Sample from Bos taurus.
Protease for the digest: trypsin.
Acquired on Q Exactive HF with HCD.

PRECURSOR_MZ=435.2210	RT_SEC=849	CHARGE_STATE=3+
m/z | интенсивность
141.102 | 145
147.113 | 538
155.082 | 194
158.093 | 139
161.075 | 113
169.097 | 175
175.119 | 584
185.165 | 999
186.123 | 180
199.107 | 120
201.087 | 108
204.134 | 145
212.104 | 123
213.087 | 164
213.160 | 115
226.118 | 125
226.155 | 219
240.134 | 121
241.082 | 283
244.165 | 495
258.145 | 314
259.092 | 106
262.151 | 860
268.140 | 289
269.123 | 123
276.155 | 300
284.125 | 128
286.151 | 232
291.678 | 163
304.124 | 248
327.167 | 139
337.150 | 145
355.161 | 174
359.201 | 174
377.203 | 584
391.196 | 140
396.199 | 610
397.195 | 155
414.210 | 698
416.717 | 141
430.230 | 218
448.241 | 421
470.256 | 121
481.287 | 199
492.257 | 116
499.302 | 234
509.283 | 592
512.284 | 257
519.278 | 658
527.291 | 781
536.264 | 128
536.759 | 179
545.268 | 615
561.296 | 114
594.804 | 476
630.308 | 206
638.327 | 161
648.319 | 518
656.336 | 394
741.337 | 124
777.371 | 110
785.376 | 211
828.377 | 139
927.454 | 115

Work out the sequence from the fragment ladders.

The precursor is at m/z 435.2210, its charge is 3+, and its neutral mass is 1302.641 Da.

The y series is read from the C-terminus and starts from water plus a proton (19.018):
y1 147.113: +128.095 = K
y2 276.155: +129.042 = E
y3 377.203: +101.048 = T
y4 448.241: +71.038 = A
y5 519.278: +71.037 = A
y6 648.319: +129.041 = E
Last y ion to MH+: 655.33 = a stretch of undetermined residues

Starting from a proton (1.007), the b series reads from the N-terminus:
b2 286.151: +285.144 = tentatively E + R, or V + W, order unknown
b3 414.210: +128.059 = Q
b4 527.291: +113.081 = L/I
b5 656.336: +129.045 = E
b6 785.376: +129.040 = E
b8 927.454: +142.078 = perhaps A + A
Delta (MH+ - H2O - last b): 358.18 = a stretch of undetermined residues

From these steps alone: [gap 285.144]QLEEAATEK. Leu and Ile weigh the same, so both are written L.

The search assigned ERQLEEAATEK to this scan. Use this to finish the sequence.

285.144: ER, 285.144 by calculation
Peptide mass: 1302.642 Da (calculated).

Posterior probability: 99%
Matched peaks: 147.11 y1, 201.09 internal EA, 241.08 internal EE-18, 258.15 y2-18, 259.09 internal EE, 268.14 b2-18, 269.12 b2-17, 276.16 y2, 286.15 b2, 377.20 y3, 396.20 b3-18, 414.21 b3, 430.23 y4-18, 448.24 y4, 499.30 a4, 509.28 b4-18, 519.28 y5, 527.29 b4, 630.31 y6-18, 638.33 b5-18, 648.32 y6, 656.34 b5, 785.38 b6, 927.45 b8